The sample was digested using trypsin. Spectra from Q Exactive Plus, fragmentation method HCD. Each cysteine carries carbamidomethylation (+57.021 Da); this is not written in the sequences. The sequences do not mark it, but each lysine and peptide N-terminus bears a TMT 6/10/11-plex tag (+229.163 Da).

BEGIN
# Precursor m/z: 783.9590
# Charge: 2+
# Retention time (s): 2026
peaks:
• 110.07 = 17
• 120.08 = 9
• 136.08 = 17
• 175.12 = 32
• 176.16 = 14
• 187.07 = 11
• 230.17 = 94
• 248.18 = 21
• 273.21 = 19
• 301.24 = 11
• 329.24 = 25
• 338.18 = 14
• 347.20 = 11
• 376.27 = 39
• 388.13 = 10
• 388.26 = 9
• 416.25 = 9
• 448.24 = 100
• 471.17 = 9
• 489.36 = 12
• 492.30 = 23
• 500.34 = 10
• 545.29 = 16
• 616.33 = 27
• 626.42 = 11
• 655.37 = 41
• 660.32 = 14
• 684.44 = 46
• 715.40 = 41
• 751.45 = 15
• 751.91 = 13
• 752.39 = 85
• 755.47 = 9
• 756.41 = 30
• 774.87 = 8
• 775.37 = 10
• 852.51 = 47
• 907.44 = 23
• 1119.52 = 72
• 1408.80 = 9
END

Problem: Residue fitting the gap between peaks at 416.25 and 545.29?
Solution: A gap of 129.04 fits glutamate (E), residue mass 129.04.

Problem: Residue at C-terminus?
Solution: K = lysine.

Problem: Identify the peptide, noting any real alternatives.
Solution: WEAVPEHLK (prob. 0.99)

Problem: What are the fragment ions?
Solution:
ion	m/z
immonium H	110.07
cleaved tag	230.17
y(1)	376.27
a(1)	388.26
b(1)	416.25
y(2)	489.36
b(2)	545.29
b(3)	616.33
y(3)	626.42
b(4)	715.40
y(4)	755.47
y(5)	852.51

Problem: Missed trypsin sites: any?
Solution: None present.

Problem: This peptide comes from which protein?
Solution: C4-dicarboxylate ABC transporter (DQK91_17960, A0A6P1ZCY8), residues 256 to 264.